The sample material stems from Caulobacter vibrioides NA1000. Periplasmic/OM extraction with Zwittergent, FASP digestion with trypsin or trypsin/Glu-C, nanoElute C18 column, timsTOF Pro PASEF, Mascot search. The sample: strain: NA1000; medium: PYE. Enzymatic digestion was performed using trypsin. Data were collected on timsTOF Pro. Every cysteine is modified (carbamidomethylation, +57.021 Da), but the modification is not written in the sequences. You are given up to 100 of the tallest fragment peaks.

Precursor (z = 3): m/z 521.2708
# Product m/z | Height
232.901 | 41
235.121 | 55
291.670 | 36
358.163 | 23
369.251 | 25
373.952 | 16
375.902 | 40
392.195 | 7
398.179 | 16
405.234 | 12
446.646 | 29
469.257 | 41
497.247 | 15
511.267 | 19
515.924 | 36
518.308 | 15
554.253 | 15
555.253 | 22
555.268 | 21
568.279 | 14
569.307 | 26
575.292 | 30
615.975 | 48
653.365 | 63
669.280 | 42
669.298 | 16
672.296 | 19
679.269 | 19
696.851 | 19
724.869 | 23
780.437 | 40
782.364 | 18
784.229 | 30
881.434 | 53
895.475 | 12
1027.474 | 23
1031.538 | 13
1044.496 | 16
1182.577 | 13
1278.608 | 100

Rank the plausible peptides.
IGIPHYVLDYESR [high, 99%]

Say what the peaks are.
398.18  internal PHY
497.25  internal PHYV
511.27  internal IPHY
518.31  b5+
554.25  y4+
669.28  y5+
780.44  b7+
782.36  y6+
881.43  y7+
1027.47  y8-NH3+
1044.50  y8+
1278.61  y10+

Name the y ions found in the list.
y4, y5, y6, y7, y8 and y10.

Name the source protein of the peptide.
tRNA-specific 2-thiouridylase MnmA (mnmA, P58074), residues 73 to 85.